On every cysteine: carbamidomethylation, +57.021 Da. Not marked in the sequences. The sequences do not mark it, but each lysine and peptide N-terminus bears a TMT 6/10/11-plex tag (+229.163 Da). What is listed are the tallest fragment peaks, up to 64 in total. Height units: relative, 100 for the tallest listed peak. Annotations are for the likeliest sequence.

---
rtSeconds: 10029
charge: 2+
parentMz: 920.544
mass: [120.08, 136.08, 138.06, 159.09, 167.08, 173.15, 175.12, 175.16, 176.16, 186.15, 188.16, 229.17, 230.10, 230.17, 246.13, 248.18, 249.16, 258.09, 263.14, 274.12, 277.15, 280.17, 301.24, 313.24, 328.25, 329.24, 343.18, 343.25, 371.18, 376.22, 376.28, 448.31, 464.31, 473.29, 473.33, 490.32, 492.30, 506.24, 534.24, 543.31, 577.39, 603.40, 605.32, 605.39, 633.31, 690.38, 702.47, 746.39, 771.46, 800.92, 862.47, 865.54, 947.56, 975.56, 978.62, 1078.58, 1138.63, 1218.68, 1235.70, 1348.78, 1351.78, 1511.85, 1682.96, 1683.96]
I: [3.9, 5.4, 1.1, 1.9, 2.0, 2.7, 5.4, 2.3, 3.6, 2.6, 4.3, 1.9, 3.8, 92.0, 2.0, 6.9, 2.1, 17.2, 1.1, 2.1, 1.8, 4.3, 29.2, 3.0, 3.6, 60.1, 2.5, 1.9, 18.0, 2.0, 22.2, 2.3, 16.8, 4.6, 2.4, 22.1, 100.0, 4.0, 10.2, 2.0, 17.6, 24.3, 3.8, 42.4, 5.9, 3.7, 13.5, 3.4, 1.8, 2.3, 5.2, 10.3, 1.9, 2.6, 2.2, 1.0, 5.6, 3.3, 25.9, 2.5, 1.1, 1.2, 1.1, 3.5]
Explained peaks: immonium Y (136.08), int(PC-CO) (230.10), intact tag (230.17), int(CI-CO) (246.13), int(YI-CO) (249.16), int(PC) (258.09), int(YV) (263.14), int(CI) (274.12), int(YI) (277.15), a1 (301.24), b1 (329.24), int(IPC) (371.18), int(IYV) (376.22), y1 (376.28), a2 (464.31), y2-NH3 (473.29), y2 (490.32), b2 (492.30), int(YIPC) (534.24), a3 (577.39), y3 (603.40), b3 (605.39), int(PCIYV) (633.31), y4 (702.47), int(PCIYVL) (746.39), b5 (862.47), y5 (865.54), a6 (947.56), b6 (975.56), y6 (978.62), b7 (1138.63), y8-NH3 (1218.68), y8 (1235.70), y9 (1348.78), y10 (1511.85)
Candidates, best first: {"VYIPCIYVLNK": "99%"}
Formula: C82[13C]8H144N16[15N]2O20S | Theoretical neutral mass: 1839.0734 Da | Matched intensity: 87% | Bond coverage: 9 of 10 | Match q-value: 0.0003 | Protein match: Developmentally-regulated GTP-binding protein 1 (DRG1, Q9Y295) | Residues: 239-249 | Protein's organism: Homo sapiens | Observed mass: 1839.073 Da

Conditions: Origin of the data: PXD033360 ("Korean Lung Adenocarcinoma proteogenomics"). Derived from Homo sapiens. Experimental condition: material: lung tissue; clinical group: never-smoker lung adenocarcinoma without EGFR or ALK alteration; extract: tryptic peptides, high-pH reversed-phase fraction, global proteome; fraction: 6. The digest was prepared with trypsin. Precursors were fragmented using HCD; instrument: Q Exactive.